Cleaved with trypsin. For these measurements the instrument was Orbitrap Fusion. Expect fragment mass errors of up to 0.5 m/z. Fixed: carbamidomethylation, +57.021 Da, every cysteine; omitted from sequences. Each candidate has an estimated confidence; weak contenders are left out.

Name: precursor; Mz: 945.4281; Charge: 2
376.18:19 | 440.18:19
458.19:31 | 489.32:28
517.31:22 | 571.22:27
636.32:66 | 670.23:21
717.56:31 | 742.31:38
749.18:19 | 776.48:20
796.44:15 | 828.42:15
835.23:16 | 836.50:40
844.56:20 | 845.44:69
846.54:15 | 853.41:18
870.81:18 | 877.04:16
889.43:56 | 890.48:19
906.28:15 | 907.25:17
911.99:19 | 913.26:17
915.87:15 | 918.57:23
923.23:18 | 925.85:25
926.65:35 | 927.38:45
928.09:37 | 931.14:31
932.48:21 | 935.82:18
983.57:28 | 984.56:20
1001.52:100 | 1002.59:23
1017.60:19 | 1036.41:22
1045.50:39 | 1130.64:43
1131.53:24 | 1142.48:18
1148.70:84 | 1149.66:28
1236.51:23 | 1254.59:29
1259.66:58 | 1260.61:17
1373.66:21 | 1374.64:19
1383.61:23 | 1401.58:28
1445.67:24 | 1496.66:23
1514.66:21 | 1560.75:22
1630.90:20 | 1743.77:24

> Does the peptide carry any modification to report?
The answer is yes: oxidation on M9.

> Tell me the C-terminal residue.
Lysine, i.e. K.

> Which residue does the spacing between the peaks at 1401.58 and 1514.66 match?
gap=113.08; residue=leucine or isoleucine (L/I); residue mass=113.08

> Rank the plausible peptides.
ETVDGEEFM(ox)SLFIDNK
Probability correct: 0.99
Could also be: none close

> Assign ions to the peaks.
376.18: y3
489.32: y4
636.32: y5
742.31: b7-18
836.50: y7
889.43: b8-18
890.48: b8-18 isotope
983.57: y8
984.56: y8 isotope
1036.41: b9-18
1130.64: y9
1131.53: y9 isotope
1236.51: b11-18
1254.59: b11
1259.66: y10
1260.61: y10 isotope
1373.66: a12
1383.61: b12-18
1401.58: b12
1445.67: y12
1496.66: b13-18
1514.66: b13
1560.75: y13
1743.77: b15

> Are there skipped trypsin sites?
It has none.

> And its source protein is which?
AAA+ ATPase domain-containing protein (KP509_14G083900, A0A8T2T9V3), residues 690 to 705.

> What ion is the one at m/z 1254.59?
The signal at m/z 1254.59 corresponds to b11, namely the first 11 residues (ETVDGEEFMSL), charge 1+.